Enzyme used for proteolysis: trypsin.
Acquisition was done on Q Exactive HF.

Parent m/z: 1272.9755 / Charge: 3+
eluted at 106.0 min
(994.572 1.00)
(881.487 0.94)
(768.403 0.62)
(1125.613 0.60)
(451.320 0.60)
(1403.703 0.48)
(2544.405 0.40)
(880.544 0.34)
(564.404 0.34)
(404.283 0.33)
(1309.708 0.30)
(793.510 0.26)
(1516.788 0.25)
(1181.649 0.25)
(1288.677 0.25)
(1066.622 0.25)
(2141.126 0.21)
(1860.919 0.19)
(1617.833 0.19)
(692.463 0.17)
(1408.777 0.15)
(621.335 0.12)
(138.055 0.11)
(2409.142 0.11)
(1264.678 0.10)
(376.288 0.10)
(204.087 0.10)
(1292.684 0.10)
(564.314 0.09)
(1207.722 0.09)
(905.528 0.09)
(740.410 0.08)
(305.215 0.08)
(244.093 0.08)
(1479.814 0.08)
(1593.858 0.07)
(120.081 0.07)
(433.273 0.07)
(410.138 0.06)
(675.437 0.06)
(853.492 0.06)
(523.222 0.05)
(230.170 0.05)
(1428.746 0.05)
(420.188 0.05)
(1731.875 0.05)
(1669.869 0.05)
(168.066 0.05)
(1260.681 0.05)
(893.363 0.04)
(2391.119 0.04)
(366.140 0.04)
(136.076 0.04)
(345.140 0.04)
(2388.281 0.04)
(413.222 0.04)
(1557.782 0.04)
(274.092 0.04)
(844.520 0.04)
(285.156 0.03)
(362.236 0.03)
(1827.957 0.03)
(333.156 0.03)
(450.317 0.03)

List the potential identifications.
[+304.2071]-GAMGFILMYDITNEESFNAVQDWSTQIK[+304.2071] - 0.99

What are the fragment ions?
451.320 [y1], 564.404 [y2], 692.463 [y3], 793.510 [y4], 880.544 [y5], 1066.622 [y6], 1181.649 [y7], 1309.708 [y8], 1408.777 [y9], 1479.814 [y10], 740.410 [y10²⁺], 1593.858 [y11], 1827.957 [y13], 362.236 [b1], 433.273 [b2], 564.314 [b3], 621.335 [b4], 768.403 [b5], 881.487 [b6], 994.572 [b7], 1125.613 [b8], 1288.677 [b9], 1403.703 [b10], 1516.788 [b11], 1617.833 [b12], 1731.875 [b13], 1860.919 [b14], 2409.142 [b19], 675.437 [y3-NH3], 1292.684 [y8-NH3], 2391.119 [b19-H2O], 853.492 [a6], 1260.681 [a9], 244.093 [int NE], 285.156 [int NAV], 333.156 [int FNA], 345.140 [int TNE], 410.138 [int MYD], 420.188 [int SFNA], 523.222 [int LMYD], 120.081 [imm F], 136.076 [imm Y], 305.215 [tag ion]

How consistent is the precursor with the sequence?
Calculation gives m/z 1272.9751, hence an error of +0.3 ppm.

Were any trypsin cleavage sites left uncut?
No.

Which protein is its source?
Ras-related protein Rab-3A (Rab3a, P63012), residues 94 to 121 (not unique: other genes encoding it, 1).

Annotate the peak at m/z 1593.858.
At m/z 1593.858 the ion is y11, which denotes the last 11 residues (NAVQDWSTQIK), charge 1+.